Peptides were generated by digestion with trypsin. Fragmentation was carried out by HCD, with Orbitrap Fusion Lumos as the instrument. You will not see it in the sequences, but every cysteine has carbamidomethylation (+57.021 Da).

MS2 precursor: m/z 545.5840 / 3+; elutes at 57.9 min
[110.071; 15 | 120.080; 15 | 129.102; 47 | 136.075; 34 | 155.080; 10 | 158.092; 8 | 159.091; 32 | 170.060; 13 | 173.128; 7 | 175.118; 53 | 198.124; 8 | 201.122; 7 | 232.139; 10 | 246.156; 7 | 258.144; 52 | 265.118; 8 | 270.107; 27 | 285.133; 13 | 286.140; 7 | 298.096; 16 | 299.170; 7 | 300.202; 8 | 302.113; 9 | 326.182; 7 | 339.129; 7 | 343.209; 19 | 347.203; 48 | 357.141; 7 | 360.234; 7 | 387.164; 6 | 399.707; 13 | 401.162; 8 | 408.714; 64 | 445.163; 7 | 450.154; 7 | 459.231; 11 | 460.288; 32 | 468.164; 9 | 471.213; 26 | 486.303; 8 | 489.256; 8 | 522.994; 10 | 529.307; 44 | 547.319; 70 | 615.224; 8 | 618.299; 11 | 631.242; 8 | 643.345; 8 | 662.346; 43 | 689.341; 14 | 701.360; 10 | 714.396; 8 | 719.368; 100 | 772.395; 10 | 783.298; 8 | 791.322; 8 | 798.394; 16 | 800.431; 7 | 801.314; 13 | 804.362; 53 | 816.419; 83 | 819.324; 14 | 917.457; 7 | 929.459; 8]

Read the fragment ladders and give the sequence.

Neutral mass 1633.730 Da (precursor m/z 545.5840, 3+).

y ladder as read from the C-terminus, with water plus a proton (19.018) as the base:
y1 175.118: +156.100 = R
y2 246.156: +71.038 = A
y3 347.203: +101.047 = T
y4 460.288: +113.085 = L/I
y5 547.319: +87.031 = S
y6 662.346: +115.027 = D
y7 719.368: +57.022 = G
y8 816.419: +97.051 = P
Mass difference, last y ion to MH+: 818.32 = a gap, left open

Start at 1.007 (a proton) and follow the b series from the N-terminus:
b? 471.213: +470.206 = a gap, left open
b? 631.242: +160.029 = C(+57.02)
b? 819.324: +188.082 = a gap that could be S + T

These steps get as far as (470.206 Da)C(188.082 Da)PGDSLTAR, leaving the gaps open. I and L are not distinguished.

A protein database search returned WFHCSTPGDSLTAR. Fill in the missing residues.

470.206 Da is WFH, whose residues add up to 470.207.
188.082 Da is ST, whose residues add up to 188.080.
Total: 1633.731 Da calculated, 1633.730 Da from the precursor.

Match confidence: 99%
What each peak is:
* 110.071 = imm. H
* 120.080 = imm. F
* 155.080 = int. PG
* 158.092 = y1-17
* 159.091 = imm. W
* 173.128 = int. SL-28
* 175.118 = y1
* 201.122 = int. SL
* 246.156 = y2
* 270.107 = int. PGD
* 285.133 = int. FH
* 286.140 = int. STP
* 298.096 = int. HC
* 347.203 = y3
* 357.141 = int. PGDS
* 399.707 = y8-18^2
* 401.162 = b6-18^2
* 408.714 = y8^2
* 445.163 = int. FHC
* 460.288 = y4
* 471.213 = b3
* 529.307 = y5-18
* 547.319 = y5
* 631.242 = b4
* 662.346 = y6
* 701.360 = y7-18
* 719.368 = y7
* 801.314 = b6-18
* 816.419 = y8
* 819.324 = b6